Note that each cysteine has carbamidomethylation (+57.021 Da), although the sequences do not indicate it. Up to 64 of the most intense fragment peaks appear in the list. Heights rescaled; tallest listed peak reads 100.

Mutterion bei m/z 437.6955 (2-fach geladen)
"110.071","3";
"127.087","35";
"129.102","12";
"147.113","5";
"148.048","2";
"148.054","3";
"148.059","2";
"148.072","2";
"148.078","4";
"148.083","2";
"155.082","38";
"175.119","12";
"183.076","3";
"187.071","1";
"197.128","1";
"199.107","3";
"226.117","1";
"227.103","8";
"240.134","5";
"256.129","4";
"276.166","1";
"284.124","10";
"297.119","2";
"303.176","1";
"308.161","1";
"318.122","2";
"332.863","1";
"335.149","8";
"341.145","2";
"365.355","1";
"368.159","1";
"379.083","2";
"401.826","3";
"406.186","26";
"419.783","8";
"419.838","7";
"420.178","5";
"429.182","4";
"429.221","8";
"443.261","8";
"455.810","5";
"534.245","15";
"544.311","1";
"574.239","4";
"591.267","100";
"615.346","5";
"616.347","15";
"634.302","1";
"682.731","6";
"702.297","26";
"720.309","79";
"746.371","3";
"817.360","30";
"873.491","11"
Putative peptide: GPEGQACR
How sure: very strong, 99%
Intensity explained: 74% | Backbone bonds with an ion: 7 of 7 | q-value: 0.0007 | From protein: Unconventional myosin-XVIIIa (MYO18A, Q92614) | Residues: 244-251
Peak assignments: 175.119 = y1, 335.149 = y2, 406.186 = y3, 534.245 = y4, 591.267 = y5, 720.309 = y6, 817.360 = y7, 155.082 = b2, 284.124 = b3, 341.145 = b4, 318.122 = y2-NH3, 574.239 = y5-NH3, 702.297 = y6-H2O, 127.087 = a2, 256.129 = a3, 429.182 = precursor-NH3 2+, 187.071 = int EG, 199.107 = int PE-CO, 227.103 = int PE

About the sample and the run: organism=Homo sapiens. The sample: strain: Jurkat T cells with Raji B cells; material: cell lysate; extract: Strep-Tactin affinity purification of PD-1 complexes. The peptides come from proteins digested with trypsin. The experiment used Orbitrap Fusion Lumos as its mass spectrometer. Charge deconvolution was applied to those fragments whose charge was readable.